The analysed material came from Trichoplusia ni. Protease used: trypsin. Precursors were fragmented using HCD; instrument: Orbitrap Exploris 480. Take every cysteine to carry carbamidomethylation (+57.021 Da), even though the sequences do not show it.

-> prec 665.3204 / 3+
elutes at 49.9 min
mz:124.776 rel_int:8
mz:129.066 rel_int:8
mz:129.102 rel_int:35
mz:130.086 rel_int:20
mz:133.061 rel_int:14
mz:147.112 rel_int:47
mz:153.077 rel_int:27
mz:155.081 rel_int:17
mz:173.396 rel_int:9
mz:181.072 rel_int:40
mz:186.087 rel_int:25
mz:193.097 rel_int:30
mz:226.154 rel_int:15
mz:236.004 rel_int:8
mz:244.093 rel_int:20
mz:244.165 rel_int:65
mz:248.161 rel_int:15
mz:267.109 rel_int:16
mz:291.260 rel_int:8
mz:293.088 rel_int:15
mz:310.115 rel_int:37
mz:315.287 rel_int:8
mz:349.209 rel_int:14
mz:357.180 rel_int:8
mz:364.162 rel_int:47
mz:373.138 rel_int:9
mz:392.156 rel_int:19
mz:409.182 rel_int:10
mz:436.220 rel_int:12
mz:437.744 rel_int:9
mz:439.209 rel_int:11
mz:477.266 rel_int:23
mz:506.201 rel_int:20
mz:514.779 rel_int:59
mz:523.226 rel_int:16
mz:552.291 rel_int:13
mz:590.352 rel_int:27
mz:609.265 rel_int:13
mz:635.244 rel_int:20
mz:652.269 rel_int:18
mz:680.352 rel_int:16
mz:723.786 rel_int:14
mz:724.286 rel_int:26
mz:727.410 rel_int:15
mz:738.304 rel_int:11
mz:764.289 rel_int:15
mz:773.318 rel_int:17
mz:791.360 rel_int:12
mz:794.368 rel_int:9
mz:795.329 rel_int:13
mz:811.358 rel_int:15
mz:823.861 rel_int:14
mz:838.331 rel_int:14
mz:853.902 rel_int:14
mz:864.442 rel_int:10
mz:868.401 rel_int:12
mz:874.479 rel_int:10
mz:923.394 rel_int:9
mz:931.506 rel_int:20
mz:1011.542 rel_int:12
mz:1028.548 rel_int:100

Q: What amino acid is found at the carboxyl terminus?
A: Lysine [K].

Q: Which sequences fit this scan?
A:
1) [Carbamyl]-HEVNEEGQPGFHIQTTK - 90%

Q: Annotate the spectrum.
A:
y_9	1028.55
y_9++	514.78
y_1	147.11
b_1	181.07
b_2	310.12
y_1-H2O	129.10
a_1	153.08
y_5	590.35
int. GQ	186.09
y_4	477.27
y_8	931.51
y_1-NH3	130.09
b_4-NH3	506.20
b_5-NH3	635.24
int. NE	244.09
b_5	652.27
int. PG	155.08
b_4	523.23
int. PGFHIQ	680.35
b_6-NH3	764.29
y_2	248.16
y_6	727.41
y_3	349.21
b_7	838.33
int. PGFHI	552.29
int. PGFH	439.21
b_3	409.18
y_7	874.48
int. NEE	373.14
y_7++	437.74

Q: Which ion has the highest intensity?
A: m/z: 1028.548 | Ion: y_9 | Description: the last 9 residues (PGFHIQTTK), charge 1+

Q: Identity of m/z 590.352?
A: m/z 590.352 is identified as y_5, representing the last 5 residues (IQTTK), charge 1+.

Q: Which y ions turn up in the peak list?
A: y1, y2, y3, y4, y5, y6, y7, y8 and y9.

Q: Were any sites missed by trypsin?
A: Missed cleavages: none.